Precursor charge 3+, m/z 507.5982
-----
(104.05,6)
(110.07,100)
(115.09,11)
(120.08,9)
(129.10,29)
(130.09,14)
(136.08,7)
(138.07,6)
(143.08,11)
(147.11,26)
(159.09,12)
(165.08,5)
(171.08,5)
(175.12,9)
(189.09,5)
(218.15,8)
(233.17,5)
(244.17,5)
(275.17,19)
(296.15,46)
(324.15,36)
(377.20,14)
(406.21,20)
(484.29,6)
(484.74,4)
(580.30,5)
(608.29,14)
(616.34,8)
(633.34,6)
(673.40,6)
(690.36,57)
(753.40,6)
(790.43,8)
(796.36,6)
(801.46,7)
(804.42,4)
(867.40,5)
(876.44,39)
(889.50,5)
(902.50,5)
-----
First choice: AASTETAVDTIKADK
How sure: 90%
Modifications: none | Theoretical neutral mass: 1519.7730 Da | Precursor mass error: -0.1 ppm | Explained intensity: 17% | Bonds covered: 4 of 14 | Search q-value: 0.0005 | Neutral mass: 1519.773 Da
Identified fragments: a2+ 115.09, y1-H2O+ 129.10, y1-NH3+ 130.09, b2+ 143.08, y1+ 147.11, y7+ 790.43, y8+ 889.50

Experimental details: The sample was prepared from Dreissena rostriformis bugensis. Sample details: material: digestive gland. Proteins were digested with trypsin. The data come from Q Exactive HF-X.